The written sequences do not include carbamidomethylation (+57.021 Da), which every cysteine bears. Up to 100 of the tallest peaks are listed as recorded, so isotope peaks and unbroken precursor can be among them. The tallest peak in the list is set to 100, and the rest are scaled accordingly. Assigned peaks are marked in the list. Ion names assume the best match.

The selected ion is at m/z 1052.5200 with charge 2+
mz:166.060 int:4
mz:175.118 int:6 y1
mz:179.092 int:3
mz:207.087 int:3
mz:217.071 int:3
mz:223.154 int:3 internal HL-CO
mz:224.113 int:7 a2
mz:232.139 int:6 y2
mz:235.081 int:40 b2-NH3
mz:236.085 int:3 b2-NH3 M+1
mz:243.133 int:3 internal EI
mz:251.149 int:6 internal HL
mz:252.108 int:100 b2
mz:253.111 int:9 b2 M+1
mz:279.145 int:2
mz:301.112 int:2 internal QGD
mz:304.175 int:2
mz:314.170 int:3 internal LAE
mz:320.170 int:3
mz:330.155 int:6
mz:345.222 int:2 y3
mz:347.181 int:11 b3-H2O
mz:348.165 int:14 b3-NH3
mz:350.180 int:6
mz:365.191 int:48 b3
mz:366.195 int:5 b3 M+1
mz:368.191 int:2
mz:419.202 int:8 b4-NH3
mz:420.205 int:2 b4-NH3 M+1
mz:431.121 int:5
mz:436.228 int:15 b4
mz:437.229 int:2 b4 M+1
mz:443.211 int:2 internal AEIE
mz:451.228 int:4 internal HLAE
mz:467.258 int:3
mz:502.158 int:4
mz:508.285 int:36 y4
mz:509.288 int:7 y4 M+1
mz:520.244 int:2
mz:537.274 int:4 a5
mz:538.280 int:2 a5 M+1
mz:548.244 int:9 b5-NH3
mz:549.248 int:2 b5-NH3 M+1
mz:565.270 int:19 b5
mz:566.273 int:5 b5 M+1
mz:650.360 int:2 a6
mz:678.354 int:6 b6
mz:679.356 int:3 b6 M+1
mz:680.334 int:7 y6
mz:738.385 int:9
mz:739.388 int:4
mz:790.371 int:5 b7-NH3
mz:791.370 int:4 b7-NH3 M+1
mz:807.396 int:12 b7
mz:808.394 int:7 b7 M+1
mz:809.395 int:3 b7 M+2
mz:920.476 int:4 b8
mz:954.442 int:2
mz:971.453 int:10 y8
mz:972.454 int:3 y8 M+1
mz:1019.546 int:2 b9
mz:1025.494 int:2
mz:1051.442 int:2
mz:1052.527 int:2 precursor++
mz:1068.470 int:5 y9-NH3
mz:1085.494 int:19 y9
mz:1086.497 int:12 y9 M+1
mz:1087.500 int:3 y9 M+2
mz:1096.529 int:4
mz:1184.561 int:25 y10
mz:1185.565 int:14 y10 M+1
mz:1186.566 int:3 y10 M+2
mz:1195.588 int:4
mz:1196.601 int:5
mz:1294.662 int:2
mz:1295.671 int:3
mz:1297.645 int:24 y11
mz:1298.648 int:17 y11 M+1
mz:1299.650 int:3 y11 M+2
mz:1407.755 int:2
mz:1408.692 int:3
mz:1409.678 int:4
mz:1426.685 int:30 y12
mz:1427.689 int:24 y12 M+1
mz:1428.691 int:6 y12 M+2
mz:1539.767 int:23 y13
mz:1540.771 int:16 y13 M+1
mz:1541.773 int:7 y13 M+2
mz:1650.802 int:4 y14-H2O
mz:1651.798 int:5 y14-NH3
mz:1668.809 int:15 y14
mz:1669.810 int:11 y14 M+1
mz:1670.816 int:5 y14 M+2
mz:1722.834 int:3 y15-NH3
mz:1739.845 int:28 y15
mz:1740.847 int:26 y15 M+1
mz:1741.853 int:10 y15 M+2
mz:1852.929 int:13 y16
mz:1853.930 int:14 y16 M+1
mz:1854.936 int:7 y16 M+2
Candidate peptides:
* NHLAEIEIVNYQGDYIGR: 0.99
PTMs: none | Intensity explained: 90% | Protein: Phenazine biosynthesis protein PhzF family (Fjoh_2247, A5FHN5) | Location: 237-254 | Precursor neutral mass: 2103.025 Da | Order taken from the database: N1-H2, Y11-Q12, G13-D14

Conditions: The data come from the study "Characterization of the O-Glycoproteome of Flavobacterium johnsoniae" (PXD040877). The sample was sourced from Flavobacterium johnsoniae UW101. Recorded for this sample: strain: UW101; material: soluble fraction; extract: SDS-PAGE gel bands, trypsin digest. Proteolytic enzyme: trypsin. The instrument used was Orbitrap Fusion Lumos.